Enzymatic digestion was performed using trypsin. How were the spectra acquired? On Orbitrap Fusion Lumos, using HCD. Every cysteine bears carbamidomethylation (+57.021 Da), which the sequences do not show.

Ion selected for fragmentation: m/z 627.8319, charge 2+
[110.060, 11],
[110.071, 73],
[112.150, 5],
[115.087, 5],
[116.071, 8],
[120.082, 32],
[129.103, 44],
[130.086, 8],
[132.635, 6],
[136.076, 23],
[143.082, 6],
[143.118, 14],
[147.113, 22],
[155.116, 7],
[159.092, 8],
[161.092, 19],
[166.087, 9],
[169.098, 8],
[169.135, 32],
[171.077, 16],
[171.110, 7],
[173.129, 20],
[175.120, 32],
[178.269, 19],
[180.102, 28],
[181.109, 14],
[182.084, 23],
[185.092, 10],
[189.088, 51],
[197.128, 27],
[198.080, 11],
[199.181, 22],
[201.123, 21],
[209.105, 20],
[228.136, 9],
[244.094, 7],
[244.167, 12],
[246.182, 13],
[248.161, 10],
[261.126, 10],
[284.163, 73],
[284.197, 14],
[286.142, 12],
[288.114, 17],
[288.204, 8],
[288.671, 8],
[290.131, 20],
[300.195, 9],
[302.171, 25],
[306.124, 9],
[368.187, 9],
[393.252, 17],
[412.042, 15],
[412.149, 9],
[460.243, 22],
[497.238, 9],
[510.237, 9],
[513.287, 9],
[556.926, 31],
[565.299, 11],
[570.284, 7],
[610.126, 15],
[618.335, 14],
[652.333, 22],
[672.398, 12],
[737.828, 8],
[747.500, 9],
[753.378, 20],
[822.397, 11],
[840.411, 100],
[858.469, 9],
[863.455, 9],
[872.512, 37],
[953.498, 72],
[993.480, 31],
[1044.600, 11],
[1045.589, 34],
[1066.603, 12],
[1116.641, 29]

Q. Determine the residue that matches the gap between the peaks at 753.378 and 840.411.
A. The step is 87.033; serine (S) has residue mass 87.032 and matches it.

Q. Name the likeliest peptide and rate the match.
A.
1. TSILSTSGDFVK [0.99]

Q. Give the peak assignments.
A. 147.113 y1 +K, 246.182 y2 +V, 393.252 y3 +F, 565.299 y5 +GD, 652.333 y6 +S, 753.378 y7 +T, 840.411 y8 +S, 953.498 y9 +L, 189.088 b2 +TS, 302.171 b3 +I, 129.103 y1-18, 130.086 y1-17, 368.187 y7-18^2, 822.397 y8-18, 171.077 b2-18, 284.163 b3-18, 161.092 a2, 120.082 imm. F

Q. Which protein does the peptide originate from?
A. BRCA1-associated RING domain protein 1 (BARD1, Q99728), residues 338 to 349.